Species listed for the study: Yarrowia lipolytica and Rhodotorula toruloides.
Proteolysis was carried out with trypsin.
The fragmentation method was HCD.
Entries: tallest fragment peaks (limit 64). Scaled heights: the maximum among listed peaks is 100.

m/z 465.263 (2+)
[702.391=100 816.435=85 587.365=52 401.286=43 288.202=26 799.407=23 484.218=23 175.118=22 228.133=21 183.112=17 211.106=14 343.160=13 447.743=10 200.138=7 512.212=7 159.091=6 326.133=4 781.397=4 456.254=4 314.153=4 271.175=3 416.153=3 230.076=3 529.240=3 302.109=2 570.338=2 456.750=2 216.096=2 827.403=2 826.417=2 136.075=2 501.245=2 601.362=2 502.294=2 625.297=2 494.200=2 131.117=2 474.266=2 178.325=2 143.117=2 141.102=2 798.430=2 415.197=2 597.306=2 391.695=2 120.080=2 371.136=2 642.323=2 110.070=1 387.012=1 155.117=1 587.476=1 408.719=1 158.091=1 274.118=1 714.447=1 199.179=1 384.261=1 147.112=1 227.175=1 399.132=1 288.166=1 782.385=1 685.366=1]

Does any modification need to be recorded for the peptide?
No modifications to list.

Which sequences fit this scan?
LNDWLLR, very high, 99%

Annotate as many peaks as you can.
{"y1-NH3+": 158.091, "imm. W": 159.091, "y1+": 175.118, "internal LL-CO": 199.179, "a2+": 200.138, "b2-NH3+": 211.106, "internal LL": 227.175, "b2+": 228.133, "internal ND": 230.076, "y2-NH3+": 271.175, "y2+": 288.202, "b3-NH3+": 326.133, "b3+": 343.160, "y3-NH3+": 384.261, "y3+": 401.286, "y6++": 408.719, "internal DWL": 415.197, "internal NDW": 416.153, "p-H2O++": 456.254, "p-NH3++": 456.750, "a4+": 501.245, "b4-NH3+": 512.212, "b4+": 529.240, "y4-NH3+": 570.338, "y4+": 587.365, "b5-NH3+": 625.297, "b5+": 642.323, "y5-NH3+": 685.366, "y5+": 702.391, "y6-H2O+": 798.430, "y6-NH3+": 799.407, "y6+": 816.435}

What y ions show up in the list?
y1, y2, y3, y4, y5 and y6.